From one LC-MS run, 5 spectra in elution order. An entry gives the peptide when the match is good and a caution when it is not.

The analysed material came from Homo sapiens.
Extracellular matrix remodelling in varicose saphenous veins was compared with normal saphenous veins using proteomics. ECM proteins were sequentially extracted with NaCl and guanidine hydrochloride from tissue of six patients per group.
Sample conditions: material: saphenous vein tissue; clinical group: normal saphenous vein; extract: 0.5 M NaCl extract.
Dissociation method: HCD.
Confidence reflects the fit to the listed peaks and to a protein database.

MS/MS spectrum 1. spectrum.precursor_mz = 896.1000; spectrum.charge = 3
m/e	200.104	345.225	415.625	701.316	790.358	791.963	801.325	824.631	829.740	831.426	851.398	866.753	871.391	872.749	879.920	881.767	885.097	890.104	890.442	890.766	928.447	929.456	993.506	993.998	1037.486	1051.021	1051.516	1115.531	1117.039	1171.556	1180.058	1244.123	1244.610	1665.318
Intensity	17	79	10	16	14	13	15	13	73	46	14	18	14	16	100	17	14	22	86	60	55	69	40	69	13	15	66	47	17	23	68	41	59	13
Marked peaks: 345.225 = y3 +GLR, 831.426 = y8, 851.398 = y16++, 879.920 = y17++ +G, 929.456 = y18++ +V, 993.506 = y19++ +K, 1051.021 = y20++ +D, 1115.531 = y21++ +E, 1180.058 = y22++ +E, 1244.123 = y23++ +K, 829.740 = y23+++, 200.104 = b2 +AQ, 701.316 = b6, 928.447 = b17++, 1171.556 = b22++, 871.391 = y17-NH3++, 890.104 = precursor-H2O+++, 890.442 = precursor-NH3+++
Best hit: AQKEEDKVGGTPSREQDAAQTDGLR 90%
Organism: Homo sapiens; Order not fixed by the main ion series: A1-Q2, G10-D17, A18-D22, G23-R25

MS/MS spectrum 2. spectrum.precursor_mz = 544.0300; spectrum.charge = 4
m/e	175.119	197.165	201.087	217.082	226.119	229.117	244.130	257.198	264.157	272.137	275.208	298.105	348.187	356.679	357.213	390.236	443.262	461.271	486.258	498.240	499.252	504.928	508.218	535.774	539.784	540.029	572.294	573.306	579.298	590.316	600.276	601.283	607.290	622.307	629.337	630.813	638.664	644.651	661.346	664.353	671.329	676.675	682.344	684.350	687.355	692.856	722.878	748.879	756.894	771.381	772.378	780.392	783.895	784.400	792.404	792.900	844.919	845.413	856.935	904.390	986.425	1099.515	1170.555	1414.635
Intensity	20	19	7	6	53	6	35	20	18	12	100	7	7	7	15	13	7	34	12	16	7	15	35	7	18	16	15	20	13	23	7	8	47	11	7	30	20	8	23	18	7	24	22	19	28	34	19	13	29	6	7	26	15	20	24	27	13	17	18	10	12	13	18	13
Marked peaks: 275.208 = y2 +KK, 390.236 = y3 +D, 461.271 = y4 +A, 590.316 = y5 +E, 661.346 = y6 +A, 573.306 = y10++, 630.813 = y11++ +D, 687.355 = y12++ +I, 722.878 = y13++ +A, 780.392 = y14++ +N[+0.9840], 844.919 = y15++ +E, 644.651 = y17+++ +DK, 682.344 = y18+++ +L, 357.213 = b3 +KLD, 692.856 = b12++, 756.894 = b13++ +Q, 504.928 = b13+++, 792.404 = b14++ +A, 856.935 = b15++ +E, 257.198 = y2-H2O, 443.262 = y4-H2O, 572.294 = y5-H2O, 772.378 = y7-NH3, 622.307 = y11-NH3++, 771.381 = y14-H2O++, 356.679 = b6-NH3++, 684.350 = b12-NH3++, 783.895 = b14-NH3++, 539.784 = precursor-NH3++++, 201.087 = internal-AE, 229.117 = internal-LD, 244.130 = internal-DK, 272.137 = internal-DR, 486.258 = internal-LDKE, 784.400 = b14-NH3++ isotope, 792.900 = b14++ isotope, 845.413 = y15++ isotope
Best hit: KLDKEN[+0.9840]AIDRAEQAEADKK 45%; alternatively KLDKEN[+0.9840]ALDRAEQAEADKK 45%
The sequence fits with Ile and with Leu.

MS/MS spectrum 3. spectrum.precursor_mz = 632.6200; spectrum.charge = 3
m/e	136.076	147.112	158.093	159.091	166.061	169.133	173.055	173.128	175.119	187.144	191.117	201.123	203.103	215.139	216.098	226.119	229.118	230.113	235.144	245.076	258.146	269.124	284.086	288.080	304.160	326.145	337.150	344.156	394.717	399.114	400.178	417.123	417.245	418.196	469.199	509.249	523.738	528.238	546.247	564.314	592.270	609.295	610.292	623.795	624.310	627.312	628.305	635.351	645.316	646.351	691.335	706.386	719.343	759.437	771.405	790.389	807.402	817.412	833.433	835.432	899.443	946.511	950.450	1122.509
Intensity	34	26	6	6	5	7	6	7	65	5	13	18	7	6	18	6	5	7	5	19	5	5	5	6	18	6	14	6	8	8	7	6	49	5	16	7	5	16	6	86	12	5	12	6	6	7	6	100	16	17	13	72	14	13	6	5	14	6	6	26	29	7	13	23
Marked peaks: 175.119 = y1 +R, 304.160 = y2 +E, 417.245 = y3 +L, 564.314 = y4 +F, 635.351 = y5 +A, 706.386 = y6 +A, 835.432 = y7 +E, 950.450 = y8 +D, 1122.509 = y10 +GD, 203.103 = b2 +TT, 418.196 = b4 +NT, 546.247 = b5 +Q, 645.316 = b6 +V, 158.093 = y1-NH3, 817.412 = y7-H2O, 400.178 = b4-H2O, 528.238 = b5-H2O, 627.312 = b6-H2O, 173.055 = internal-GD, 201.123 = internal-VE-CO, 216.098 = internal-TN, 229.118 = internal-VE, 230.113 = internal-TQ, 245.076 = internal-DE, 288.080 = internal-GDD, 326.145 = internal-NTQ-H2O, 344.156 = internal-NTQ, 417.123 = internal-EGDD
Best hit: TTNTQVEGDDEAAFLER 90%
Organism: Homo sapiens; Order not fixed by the main ion series: N3-T4, G8-D9

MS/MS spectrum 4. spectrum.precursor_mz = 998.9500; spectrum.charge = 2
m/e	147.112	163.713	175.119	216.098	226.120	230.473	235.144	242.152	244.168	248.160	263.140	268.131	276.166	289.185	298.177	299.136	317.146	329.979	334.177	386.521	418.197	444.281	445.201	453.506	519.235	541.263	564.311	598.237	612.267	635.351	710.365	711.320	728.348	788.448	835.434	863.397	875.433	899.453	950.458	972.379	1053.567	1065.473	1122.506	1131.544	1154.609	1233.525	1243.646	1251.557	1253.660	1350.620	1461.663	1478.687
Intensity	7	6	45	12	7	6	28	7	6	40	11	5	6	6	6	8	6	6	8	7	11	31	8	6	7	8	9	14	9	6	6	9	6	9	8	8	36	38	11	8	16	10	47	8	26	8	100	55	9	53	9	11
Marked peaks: 175.119 = y1 +R, 564.311 = y4 +FLE, 635.351 = y5 +A, 835.434 = y7 +EA, 950.458 = y8 +D, 1065.473 = y9 +D, 1122.506 = y10 +G, 1251.557 = y11 +E, 1350.620 = y12 +V, 1478.687 = y13 +Q, 418.197 = b4, 519.235 = b5 +T, 1233.525 = y11-H2O, 1461.663 = y13-NH3, 728.348 = b7-H2O, 299.136 = internal-TTN-H2O, 317.146 = internal-TTN, 445.201 = internal-TNTQ
Best hit: TTTNTQVEGDDEAAFLER 90%
Organism: Homo sapiens; Order not fixed by the main ion series: T1-N4, E12-A13, F15-E17

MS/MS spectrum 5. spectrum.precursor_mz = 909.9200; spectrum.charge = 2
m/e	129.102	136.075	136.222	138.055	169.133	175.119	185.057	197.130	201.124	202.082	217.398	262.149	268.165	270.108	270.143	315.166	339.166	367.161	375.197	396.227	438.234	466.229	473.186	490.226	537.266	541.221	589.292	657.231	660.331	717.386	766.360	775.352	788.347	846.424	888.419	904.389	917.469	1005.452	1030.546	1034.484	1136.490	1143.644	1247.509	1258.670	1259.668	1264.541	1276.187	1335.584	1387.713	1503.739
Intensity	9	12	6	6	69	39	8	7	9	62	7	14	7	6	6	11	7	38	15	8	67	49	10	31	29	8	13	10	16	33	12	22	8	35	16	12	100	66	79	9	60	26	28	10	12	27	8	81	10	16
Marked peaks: 175.119 = y1 +R, 375.197 = y3 +AE, 490.226 = y4 +D, 589.292 = y5 +V, 660.331 = y6 +A, 775.352 = y7 +D, 904.389 = y8 +E, 1005.452 = y9 +T, 1136.490 = y10 +M, 1264.541 = y11 +Q, 1335.584 = y12 +A, 766.360 = y14++ +PV, 1247.509 = y11-NH3, 270.108 = b3-NH3, 367.161 = b4-NH3, 466.229 = b5-NH3, 537.266 = b6-NH3, 169.133 = internal-PV-CO, 197.130 = internal-PV, 268.165 = internal-PVA
Best hit: QGTPVAQMTEDAVDAER with an M+1 precursor 85%
Organism: Homo sapiens; Order not fixed by the main ion series: Q1-T3, P4-V5, A15-E16